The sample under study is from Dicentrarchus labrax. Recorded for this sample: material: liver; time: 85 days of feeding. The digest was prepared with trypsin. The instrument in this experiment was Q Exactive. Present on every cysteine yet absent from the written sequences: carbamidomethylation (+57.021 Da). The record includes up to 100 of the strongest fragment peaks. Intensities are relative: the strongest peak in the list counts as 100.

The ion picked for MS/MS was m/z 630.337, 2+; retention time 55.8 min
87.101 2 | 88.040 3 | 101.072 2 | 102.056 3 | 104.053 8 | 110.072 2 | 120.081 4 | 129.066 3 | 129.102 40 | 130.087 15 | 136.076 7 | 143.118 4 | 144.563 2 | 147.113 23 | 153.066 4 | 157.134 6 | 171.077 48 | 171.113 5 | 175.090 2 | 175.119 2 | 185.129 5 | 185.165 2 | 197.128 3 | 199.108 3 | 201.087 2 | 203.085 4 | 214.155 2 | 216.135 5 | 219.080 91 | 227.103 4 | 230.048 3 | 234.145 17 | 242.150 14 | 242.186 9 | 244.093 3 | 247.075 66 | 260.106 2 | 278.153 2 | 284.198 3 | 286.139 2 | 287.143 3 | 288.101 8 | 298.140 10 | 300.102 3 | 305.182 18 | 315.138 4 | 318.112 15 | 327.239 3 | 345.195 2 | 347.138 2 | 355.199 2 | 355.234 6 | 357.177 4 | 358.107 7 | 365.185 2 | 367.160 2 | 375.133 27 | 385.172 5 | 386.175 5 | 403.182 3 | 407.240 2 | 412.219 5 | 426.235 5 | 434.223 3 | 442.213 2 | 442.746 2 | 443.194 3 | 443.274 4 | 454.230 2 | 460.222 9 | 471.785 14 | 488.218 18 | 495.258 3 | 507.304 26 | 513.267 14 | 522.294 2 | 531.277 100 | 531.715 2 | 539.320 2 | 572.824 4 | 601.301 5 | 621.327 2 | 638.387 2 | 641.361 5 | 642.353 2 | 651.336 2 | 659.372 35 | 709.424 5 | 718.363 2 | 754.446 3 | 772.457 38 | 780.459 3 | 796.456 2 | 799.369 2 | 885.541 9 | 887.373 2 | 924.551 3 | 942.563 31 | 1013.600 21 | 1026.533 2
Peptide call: DMAGLLKPEASK
Confidence in the match: 99%
Other possibilities: nothing close
Modified residues: none
Chemical formula: C54H94N14O18S
Calculated mass: 1258.6591 Da
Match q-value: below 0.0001
Organism: Dicentrarchus labrax
Neutral mass: 1258.659 Da
Assigned peaks: a1+ 88.040; internal-AG-CO 101.072; imm. E 102.056; imm. M 104.053; internal-AG 129.066; y1-H2O+ 129.102; y1-NH3+ 130.087; internal-GL-CO 143.118; y1+ 147.113; internal-GL 171.113; internal-MA-CO 175.090; internal-PE-CO 199.108; internal-EA 201.087; internal-MA 203.085; y2-H2O+ 216.135; a2+ 219.080; internal-PE 227.103; y2+ 234.145; internal-AGL 242.150; internal-LK 242.186; b2+ 247.075; internal-MAG 260.106; internal-GLL 284.198; internal-PEA 298.140; b3-H2O+ 300.102; y3+ 305.182; b3+ 318.112; a4+ 347.138; internal-KPE 355.199; internal-AGLL 355.234; b4+ 375.133; internal-PEAS 385.172; internal-KPEA 426.235; y4+ 434.223; y8++ 443.274; a5+ 460.222; y9++ 471.785; b5+ 488.218; y10++ 507.304; y5-H2O+ 513.267; y5+ 531.277; y11++ 572.824; b6+ 601.301; prec-H2O++ 621.327; y6-H2O+ 641.361; y6+ 659.372; y7-H2O+ 754.446; y7+ 772.457; y8+ 885.541; y9-H2O+ 924.551; y9+ 942.563; y10+ 1013.600; b10+ 1026.533